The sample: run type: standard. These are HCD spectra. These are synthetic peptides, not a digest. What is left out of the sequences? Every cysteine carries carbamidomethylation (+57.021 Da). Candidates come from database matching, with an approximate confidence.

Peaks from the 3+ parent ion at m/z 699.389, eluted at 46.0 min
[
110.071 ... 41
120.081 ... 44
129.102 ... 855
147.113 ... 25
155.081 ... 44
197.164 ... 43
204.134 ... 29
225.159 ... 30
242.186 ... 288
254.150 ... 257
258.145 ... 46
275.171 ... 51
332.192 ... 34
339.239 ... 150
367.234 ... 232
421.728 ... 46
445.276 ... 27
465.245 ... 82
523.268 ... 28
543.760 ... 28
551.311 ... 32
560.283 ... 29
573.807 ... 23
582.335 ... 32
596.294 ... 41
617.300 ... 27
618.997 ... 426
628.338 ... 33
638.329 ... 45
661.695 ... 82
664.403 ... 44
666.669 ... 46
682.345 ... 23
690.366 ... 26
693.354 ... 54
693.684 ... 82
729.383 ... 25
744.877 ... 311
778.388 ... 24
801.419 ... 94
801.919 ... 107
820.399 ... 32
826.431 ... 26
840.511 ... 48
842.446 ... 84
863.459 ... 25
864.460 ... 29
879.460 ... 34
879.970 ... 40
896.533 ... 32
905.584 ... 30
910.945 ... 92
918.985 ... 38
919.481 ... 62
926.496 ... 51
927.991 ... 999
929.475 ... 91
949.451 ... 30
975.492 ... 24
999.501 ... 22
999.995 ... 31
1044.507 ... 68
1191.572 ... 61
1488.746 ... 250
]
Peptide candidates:
1. LKPGVIPSIFDSPYHLQGK [99%]
PTMs: none; Molecular formula: C99H154N24O26; Monoisotopic mass: 2095.1466 Da; Explained intensity: 81%; Bonds covered: 14 of 18
Assignments: 927.991 = y17++; 129.102 = y1-H2O+; 618.997 = y17+++; 744.877 = y13++; 242.186 = b2+; 254.150 = int. PGV; 1488.746 = y13+; 367.234 = int. PGVI; 339.239 = b3+; 801.919 = y14++ isotope; 801.419 = y14++; 929.475 = y8+; 842.446 = y7+; 465.245 = y8++; 661.695 = y18+++; 1044.507 = y9+; 919.481 = y17-NH3++; 1191.572 = y10+; 421.728 = y7++; 120.081 = imm F; 155.081 = int. PG; 110.071 = imm H; 596.294 = y10++; 918.985 = y17-H2O++; 879.460 = y16++; 332.192 = y3+; 582.335 = y5+; 905.584 = b9+; 225.159 = b2-NH3+; 204.134 = y2+; 445.276 = y4+; 147.113 = y1+